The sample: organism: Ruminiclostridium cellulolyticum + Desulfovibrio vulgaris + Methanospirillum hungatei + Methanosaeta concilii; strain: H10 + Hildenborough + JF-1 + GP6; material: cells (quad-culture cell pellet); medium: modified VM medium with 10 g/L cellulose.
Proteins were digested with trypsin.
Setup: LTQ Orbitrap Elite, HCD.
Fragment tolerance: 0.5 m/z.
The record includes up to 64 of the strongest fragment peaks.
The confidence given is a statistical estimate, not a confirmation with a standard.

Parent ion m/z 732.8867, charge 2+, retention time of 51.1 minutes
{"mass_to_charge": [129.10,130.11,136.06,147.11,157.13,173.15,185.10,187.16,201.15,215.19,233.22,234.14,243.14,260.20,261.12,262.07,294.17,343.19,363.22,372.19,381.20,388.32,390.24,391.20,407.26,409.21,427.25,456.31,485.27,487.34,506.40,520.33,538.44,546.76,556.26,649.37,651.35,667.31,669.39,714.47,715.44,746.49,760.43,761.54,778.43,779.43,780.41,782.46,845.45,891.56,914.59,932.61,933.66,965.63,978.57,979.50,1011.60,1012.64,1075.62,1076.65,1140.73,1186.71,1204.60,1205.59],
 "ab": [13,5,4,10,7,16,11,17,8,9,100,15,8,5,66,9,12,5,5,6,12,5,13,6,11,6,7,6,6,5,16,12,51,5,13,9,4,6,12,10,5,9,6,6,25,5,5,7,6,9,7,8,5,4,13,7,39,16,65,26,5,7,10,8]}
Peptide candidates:
1) FLEPSIEELLM[Oxidation]K (prob. 0.99)
Modifications: oxidation on M11
Chemical formula: C67H109N13O21S
Mass error: +0.5 ppm
Backbone bonds with an ion: 10 of 11
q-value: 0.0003
Protein: ABC transporter related (Ccel_0966, B8I968)
Position in protein: 292-303
Species: Ruminiclostridium cellulolyticum
Observed mass: 1463.759 Da
Labelled peaks: 129.10 y1-H2O | 147.11 y1 | 233.22 a2 | 243.14 b2-H2O | 261.12 b2 | 294.17 y2 | 372.19 b3-H2O | 390.24 b3 | 407.26 y3 | 487.34 b4 | 520.33 y4 | 538.44 y9^2 | 556.26 b5-H2O | 649.37 y5 | 669.39 b6-H2O | 760.43 y6-H2O | 778.43 y6 | 779.43 y6 M+1 | 891.56 y7 | 978.57 y8 | 979.50 y8 M+1 | 1075.62 y9 | 1076.65 y9 M+1 | 1186.71 y10-H2O | 1204.60 y10 | 1205.59 y10 M+1